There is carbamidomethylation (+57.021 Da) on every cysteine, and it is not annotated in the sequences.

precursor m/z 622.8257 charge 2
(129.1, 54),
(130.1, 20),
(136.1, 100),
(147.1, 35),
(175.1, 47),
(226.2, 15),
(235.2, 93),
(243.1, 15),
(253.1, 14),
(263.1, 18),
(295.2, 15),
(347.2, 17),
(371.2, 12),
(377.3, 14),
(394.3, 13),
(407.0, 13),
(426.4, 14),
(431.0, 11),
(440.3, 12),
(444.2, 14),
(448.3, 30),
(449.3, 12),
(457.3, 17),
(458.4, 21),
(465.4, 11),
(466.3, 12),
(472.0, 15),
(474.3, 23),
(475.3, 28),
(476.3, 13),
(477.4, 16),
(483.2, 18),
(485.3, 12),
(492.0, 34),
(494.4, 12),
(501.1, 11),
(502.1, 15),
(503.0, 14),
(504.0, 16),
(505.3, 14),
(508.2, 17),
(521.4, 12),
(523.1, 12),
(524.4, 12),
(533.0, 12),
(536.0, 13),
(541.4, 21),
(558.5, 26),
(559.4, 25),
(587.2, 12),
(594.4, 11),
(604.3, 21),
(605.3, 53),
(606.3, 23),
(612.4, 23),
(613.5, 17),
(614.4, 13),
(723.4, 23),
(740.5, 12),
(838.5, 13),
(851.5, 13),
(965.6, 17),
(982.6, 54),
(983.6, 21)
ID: YVNQQHQSIK, probability 99%
Mods: none; Mass error: +4.7 ppm; Matched intensity: 33%; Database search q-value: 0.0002; Source protein: Centrosomal protein POC5 (Tb10.6k15.3050, Q38AK4); Measured neutral mass: 1243.637 Da; Order not fixed by the main ion series: Y1-V2, S8-I9
Fragment annotation: 129.1 = y1-H2O | 147.1 = y1 | 235.2 = a2 | 263.1 = b2 | 347.2 = y3 | 377.3 = b3 | 475.3 = y4 | 492.0 = y8 2+ | 505.3 = b4 | 612.4 = y5 | 723.4 = y6-NH3 | 740.5 = y6 | 851.5 = y7-NH3 | 982.6 = y8 | 983.6 = y8 iso1

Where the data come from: The sample material stems from Trypanosoma brucei. Experimental condition: strain: procyclic form 29-13; material: mitochondrial extract; extract: streptavidin pulldown of biotinylated proteins; genotype: RESC8-TurboID, RESC14 RNAi. The protease here was trypsin. Instrument: Orbitrap Fusion Lumos; fragmentation: HCD. Fragment masses are of low resolution, good to about 0.5 m/z.